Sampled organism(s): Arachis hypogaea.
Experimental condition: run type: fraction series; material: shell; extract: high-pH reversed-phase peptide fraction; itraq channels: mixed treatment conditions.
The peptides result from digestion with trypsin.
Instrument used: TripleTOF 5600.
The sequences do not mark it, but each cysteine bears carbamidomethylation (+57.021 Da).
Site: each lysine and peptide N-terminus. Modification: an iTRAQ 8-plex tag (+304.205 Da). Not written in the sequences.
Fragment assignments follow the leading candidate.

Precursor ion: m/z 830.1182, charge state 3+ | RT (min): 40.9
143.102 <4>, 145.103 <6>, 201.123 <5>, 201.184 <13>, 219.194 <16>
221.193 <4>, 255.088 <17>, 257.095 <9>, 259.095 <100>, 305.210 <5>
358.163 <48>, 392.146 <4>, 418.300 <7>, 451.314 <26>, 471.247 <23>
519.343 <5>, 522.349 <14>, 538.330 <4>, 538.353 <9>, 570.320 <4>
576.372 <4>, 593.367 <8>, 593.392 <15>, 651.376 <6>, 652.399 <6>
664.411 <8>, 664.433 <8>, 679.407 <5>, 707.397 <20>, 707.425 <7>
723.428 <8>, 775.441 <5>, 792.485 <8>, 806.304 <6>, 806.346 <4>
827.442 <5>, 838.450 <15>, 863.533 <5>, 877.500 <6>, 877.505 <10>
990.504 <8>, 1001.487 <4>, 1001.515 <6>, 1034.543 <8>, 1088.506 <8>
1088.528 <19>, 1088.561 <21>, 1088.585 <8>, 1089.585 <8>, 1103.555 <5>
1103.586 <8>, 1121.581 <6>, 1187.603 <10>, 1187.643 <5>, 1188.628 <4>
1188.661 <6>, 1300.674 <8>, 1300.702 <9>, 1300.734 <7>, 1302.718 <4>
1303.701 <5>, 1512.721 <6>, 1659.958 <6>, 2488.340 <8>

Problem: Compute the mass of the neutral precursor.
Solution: 2487.333 Da [(m/z − 1.00728) × 3].

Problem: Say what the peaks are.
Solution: 451.314: y1; 522.349: y2; 593.392: y3; 664.433: y4; 792.485: y5; 863.533: y6; 418.300: b1; 519.343: b2; 576.372: b3; 707.397: b4; 1034.543: b7; 1121.581: b8; 1512.721: b11; 1103.586: b8-H2O; 679.407: a4; 358.163: internal EDI; 392.146: internal FED; 305.210: cleaved tag

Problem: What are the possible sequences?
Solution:
1. LTGMPTESFEDIAQAAAK (very strong, 99%)

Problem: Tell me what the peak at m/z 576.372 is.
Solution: That's b3 at m/z 576.372, in other words the first 3 residues (LTG), charge 1+.